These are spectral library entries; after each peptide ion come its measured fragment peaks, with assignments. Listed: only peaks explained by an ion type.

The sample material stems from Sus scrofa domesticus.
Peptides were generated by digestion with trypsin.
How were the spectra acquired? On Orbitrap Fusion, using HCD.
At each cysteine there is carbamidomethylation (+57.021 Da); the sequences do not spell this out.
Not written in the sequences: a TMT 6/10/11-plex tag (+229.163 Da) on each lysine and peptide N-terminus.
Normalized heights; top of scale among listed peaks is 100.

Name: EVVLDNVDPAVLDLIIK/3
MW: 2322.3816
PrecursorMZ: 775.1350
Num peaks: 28
141.102 12 int PA-28
169.097 27 int PA
185.092 6 int DP-28
201.123 7 int LD-28
213.087 7 int DP
229.118 8 int LD
230.170 41 tag ion
268.165 16 int PAV
284.124 15 int DPA
328.186 8 int VLD
342.202 5 int LDL
359.213 9 b1
376.275 100 y1
383.192 11 int VDPA
458.281 19 b2
489.359 75 y2
496.276 13 int PAVLD
557.349 33 b3
602.442 38 y3
670.432 22 b4
715.526 15 y4
785.458 30 b5
830.552 21 y5
899.500 28 b6
943.635 16 y6
998.568 20 b7
1096.571 5 b8-17
1113.594 51 b8
Confidence in the match: 0.99

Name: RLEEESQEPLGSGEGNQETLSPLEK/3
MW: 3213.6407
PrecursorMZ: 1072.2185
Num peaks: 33
183.149 7 int PL-28
211.143 5 int PL
230.170 43 tag ion
258.108 5 int QE
358.230 9 y4(2+)
376.275 48 y1
386.270 6 b1
505.317 24 y2
551.289 6 b7(2+)
615.810 31 b8(2+)
618.402 11 y3
628.394 7 b3
664.336 18 b9(2+)
715.453 100 y4
720.880 6 b10(2+)
749.390 4 b11(2+)
749.891 6 b11(2+) M+1
757.438 6 b4
802.485 53 y5
821.418 5 b13(2+)
885.935 10 b14(2+)
886.475 6 b5
915.567 17 y6
971.468 11 b16(2+)
1016.615 20 y7
1035.501 5 b17(2+)
1035.997 7 b17(2+) M+1
1066.543 5 p-17(3+)
1100.019 7 b18(2+)
1101.568 6 b7
1145.657 6 y8
1202.618 12 a8
1230.611 21 b8
Confidence in the match: 0.99

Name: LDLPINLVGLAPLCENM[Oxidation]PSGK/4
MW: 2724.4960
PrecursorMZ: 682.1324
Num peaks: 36
102.055 6 imm E
133.043 4 imm C(cam)
143.118 6 int GL-28
171.112 5 int GL
183.149 21 int LP-28
200.139 7 int IN-28
211.143 9 int LP
228.133 5 int IN
230.170 29 tag ion
262.085 5 int NM[Oxidation]
290.079 5 int CE
309.194 7 y4(2+)
325.186 17 int PIN
371.174 12 int PLC
376.275 49 y1
404.123 8 int CEN
433.296 18 y2
458.280 29 b2
500.218 5 int PLCE
520.328 19 y3
571.364 77 b3
599.368 6 y4-18
614.257 7 int PLCEN
617.380 100 y4
657.339 7 y10-64(2+)
668.419 4 b4
689.336 8 y10(2+)
700.419 7 y5-64
764.413 6 y5
781.500 33 b5
814.460 7 y6-64
867.553 5 a6
895.543 70 b6
1008.628 17 b7
1103.531 6 y8-64
1164.717 6 b9
Confidence in the match: 0.99

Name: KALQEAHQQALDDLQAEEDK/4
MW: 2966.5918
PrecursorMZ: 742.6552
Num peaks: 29
101.071 11 imm Q
110.071 32 imm H
230.170 100 tag ion
376.275 100 y1
455.607 37 b8(3+)
491.303 35 y2
498.293 43 b9(3+)
514.829 31 b5(2+)
521.972 42 b10(3+)
522.306 46 b10(3+) M+1
550.346 45 b6(2+)
559.668 9 b11(3+)
598.008 16 b12(3+)
602.335 12 y3-18
618.876 47 b7(2+)
620.345 41 y3
636.351 48 b13(3+)
682.906 30 b8(2+)
683.407 30 b8(2+) M+1
746.935 18 b9(2+)
747.436 24 b9(2+) M+1
749.387 38 y4
782.454 15 b10(2+)
820.425 48 y5
896.508 12 b12(2+)
931.460 13 y6-17
948.485 13 y6
954.023 32 b13(2+)
1099.687 14 b6
Confidence in the match: 0.99

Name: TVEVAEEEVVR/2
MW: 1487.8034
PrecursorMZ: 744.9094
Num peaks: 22
102.055 12 imm E
158.092 10 y1-17
175.119 64 y1
230.170 100 tag ion
303.222 9 a1
331.217 23 b1
373.255 13 y3
430.285 13 b2
502.297 13 y4
559.327 23 b3
631.338 11 y5
658.395 22 b4
729.431 17 b5
735.901 10 p-18(2+)
831.416 11 y7
858.473 16 b6
930.486 13 y8
987.514 15 b7
1059.526 13 y9
1116.555 20 b8
1158.590 14 y10
1215.618 7 b9
Confidence in the match: 0.99

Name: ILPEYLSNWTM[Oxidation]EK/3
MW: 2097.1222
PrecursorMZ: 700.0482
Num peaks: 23
136.075 64 imm Y
159.091 73 imm W
227.102 8 int PE
230.170 90 tag ion
315.259 34 a1
343.254 66 b1
376.275 57 y1
390.165 11 int PEY
456.338 84 b2
487.307 10 y2-18
505.318 47 y2
588.355 51 y3-64
652.353 18 y3
654.438 8 a4
682.433 100 b4
689.403 49 y4-64
753.400 25 y4
817.500 23 a5
845.495 61 b5
958.582 14 b6
1027.601 11 b7-18
1045.615 9 b7
1159.659 8 b8
Confidence in the match: 0.99